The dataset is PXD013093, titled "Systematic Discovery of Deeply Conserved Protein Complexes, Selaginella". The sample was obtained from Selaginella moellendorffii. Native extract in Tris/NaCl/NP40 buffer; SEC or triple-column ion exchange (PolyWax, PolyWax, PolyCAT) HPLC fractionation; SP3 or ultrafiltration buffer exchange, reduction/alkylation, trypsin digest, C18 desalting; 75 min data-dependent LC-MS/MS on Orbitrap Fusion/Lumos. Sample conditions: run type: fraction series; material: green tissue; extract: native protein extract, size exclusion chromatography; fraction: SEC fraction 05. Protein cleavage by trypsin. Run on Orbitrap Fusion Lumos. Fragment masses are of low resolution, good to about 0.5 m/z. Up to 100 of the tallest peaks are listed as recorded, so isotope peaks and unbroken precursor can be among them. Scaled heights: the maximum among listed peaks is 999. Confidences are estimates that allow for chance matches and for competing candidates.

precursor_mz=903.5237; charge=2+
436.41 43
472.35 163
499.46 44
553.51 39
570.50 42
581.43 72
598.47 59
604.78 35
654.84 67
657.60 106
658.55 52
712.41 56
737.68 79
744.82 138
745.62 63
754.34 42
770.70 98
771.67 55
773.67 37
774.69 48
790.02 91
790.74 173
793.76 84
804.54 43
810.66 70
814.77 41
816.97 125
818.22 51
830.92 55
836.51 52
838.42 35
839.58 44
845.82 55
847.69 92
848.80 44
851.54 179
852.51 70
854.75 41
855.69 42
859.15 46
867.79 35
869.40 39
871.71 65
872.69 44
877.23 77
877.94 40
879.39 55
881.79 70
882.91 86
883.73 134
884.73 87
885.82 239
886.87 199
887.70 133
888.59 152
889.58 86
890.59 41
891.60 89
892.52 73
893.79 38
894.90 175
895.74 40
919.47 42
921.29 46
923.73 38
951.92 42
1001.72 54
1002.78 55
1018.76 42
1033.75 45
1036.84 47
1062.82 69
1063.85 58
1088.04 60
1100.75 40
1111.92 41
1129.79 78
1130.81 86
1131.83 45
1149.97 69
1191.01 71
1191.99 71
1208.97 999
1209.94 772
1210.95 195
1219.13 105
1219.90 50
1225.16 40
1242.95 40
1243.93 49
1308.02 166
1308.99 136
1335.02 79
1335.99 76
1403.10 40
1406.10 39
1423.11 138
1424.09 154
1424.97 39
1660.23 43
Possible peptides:
  INGVDVPLDIIGKPLDK	secure, 99%
Modifications: none; Monoisotopic mass: 1805.0299 Da; Matched intensity: 45%; Backbone bonds with an ion: 10 of 16; Precursor neutral mass: 1805.033 Da
Fragment matches: y(4) at 472.35; y(6) at 657.60; y(7) at 770.70; y(8) at 883.73; y(10) at 1111.92; y(11) at 1208.97; y(12) at 1308.02; y(13) at 1423.11; y(15)++ at 790.02; b(5) at 499.46; b(6) at 598.47; b(9) at 923.73; b(10) at 1036.84; b(11) at 1149.97; b(13) at 1335.02; b(16) at 1660.23; y(11)-NH3 at 1191.99; b(6)-NH3 at 581.43; b(10)-H2O at 1018.76; a(6) at 570.50; p-H2O++ at 894.90; y(6) isotope at 658.55; y(7) isotope at 771.67; y(8) isotope at 884.73; y(11) isotope at 1209.94; y(12) isotope at 1308.99; b(13) isotope at 1335.99; y(13) isotope at 1424.09